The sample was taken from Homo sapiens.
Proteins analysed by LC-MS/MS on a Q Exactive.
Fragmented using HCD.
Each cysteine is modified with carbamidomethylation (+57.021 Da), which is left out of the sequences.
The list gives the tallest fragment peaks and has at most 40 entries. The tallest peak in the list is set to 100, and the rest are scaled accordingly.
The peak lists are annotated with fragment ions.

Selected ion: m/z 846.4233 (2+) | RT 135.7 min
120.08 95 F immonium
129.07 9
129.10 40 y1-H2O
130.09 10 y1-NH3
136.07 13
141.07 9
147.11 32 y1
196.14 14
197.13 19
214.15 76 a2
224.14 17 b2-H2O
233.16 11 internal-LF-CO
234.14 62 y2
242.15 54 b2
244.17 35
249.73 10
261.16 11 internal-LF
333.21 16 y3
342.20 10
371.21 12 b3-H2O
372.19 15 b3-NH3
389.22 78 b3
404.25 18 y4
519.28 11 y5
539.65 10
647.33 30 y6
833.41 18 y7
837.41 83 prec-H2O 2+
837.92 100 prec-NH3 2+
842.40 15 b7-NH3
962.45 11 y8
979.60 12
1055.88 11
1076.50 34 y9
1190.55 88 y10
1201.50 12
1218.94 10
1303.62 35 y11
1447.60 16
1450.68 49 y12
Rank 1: QLFINNEWQDAVSK
Estimated confidence: 0.99
Modifications: none | Error: +0.3 ppm | Share of listed intensity explained: 84% | Bond coverage: 12 of 13 | Taxon: Homo sapiens | Neutral mass: 1690.832 Da | Stretches of unproven order: Q1-L2